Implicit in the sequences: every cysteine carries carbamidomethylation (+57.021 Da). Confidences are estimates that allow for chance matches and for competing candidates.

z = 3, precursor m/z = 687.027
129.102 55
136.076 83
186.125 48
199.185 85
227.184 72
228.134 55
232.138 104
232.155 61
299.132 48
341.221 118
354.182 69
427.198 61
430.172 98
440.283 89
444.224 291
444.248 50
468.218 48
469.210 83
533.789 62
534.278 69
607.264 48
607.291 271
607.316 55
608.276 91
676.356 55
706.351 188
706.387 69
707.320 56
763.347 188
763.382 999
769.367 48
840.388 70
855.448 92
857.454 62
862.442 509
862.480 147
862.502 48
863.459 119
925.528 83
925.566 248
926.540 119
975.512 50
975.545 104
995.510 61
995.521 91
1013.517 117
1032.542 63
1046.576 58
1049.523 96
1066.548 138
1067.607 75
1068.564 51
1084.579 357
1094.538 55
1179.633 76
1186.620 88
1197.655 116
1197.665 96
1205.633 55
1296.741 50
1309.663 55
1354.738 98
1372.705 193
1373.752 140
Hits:
#1 IINVSDNVGTAIVGVYPDGR (good)
Calculated monoisotopic mass: 2058.0746 Da | Backbone bonds with an ion: 11 of 19 | Protein: Proteasome subunit alpha type (A0A0K0E0A8) | Residues: 67-86 | Species: Strongyloides stercoralis
Peak labels: 136.08 (imm(Y)) | 199.19 (a2) | 228.13 (internal IN) | 232.14 (y2) | 341.22 (b3) | 427.20 (y4-NH3) | 440.28 (b4) | 444.22 (y4) | 607.29 (y5) | 706.35 (y6) | 763.38 (y7) | 855.45 (b8) | 862.44 (y8) | 975.51 (y9) | 995.51 (b10-H2O) | 1013.52 (b10) | 1046.58 (y10) | 1066.55 (b11-H2O) | 1084.58 (b11) | 1179.63 (b12-H2O) | 1186.62 (y12-H2O) | 1197.66 (b12) | 1296.74 (b13)

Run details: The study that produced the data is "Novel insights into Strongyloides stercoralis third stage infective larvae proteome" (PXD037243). The analysed material came from Strongyloides stercoralis. Protease used: trypsin. The mass spectrometer was TripleTOF 5600.